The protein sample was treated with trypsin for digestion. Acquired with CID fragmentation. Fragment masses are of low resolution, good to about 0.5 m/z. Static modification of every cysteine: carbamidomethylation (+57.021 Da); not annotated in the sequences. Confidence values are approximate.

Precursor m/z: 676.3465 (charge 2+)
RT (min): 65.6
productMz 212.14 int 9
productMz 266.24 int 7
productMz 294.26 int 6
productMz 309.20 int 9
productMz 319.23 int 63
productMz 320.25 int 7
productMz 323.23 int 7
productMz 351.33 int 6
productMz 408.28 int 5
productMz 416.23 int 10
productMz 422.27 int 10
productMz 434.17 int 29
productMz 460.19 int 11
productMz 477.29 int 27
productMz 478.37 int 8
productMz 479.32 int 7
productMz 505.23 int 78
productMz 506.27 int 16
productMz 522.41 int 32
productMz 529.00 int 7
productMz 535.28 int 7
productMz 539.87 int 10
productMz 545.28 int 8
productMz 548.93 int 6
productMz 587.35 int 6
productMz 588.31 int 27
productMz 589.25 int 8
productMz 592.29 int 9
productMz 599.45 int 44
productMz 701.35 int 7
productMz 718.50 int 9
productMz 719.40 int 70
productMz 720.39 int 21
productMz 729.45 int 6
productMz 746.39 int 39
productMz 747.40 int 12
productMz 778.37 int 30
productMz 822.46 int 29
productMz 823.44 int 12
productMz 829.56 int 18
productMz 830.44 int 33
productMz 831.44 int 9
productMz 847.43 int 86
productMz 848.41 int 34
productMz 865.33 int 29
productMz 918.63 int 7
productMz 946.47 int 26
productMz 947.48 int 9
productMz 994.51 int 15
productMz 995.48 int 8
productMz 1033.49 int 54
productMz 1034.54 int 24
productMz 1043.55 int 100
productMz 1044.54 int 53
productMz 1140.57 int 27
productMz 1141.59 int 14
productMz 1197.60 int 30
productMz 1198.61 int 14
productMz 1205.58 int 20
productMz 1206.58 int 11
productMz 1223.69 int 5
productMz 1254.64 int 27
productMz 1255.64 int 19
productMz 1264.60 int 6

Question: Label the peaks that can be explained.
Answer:
ion	m/z
b3	212.14
b4	309.20
y3	319.23
y7-H2O²⁺	351.33
y4	434.17
a6	477.29
y5 or b6	505.23
y10²⁺	522.41
y6-H2O	588.31
y12²⁺	599.45
y7-H2O	701.35
y7	719.40
y7+i	720.39
b8-NH3	729.45
b8	746.39
b8+i	747.40
y8	847.43
y8+i	848.41
b10	918.63
y9	946.47
y9+i	947.48
b11	1033.49
b11+i	1034.54
y10	1043.55
y10+i	1044.54
y11	1140.57
y11+i	1141.59
y12	1197.60
y12+i	1198.61
b13	1205.58
b13+i	1206.58
y13	1254.64
y13+i	1255.64

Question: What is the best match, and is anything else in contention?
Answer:
  PGGPPVQITADGDK - 99%

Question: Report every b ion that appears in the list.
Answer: b3, b4, b8, b10, b11 and b13.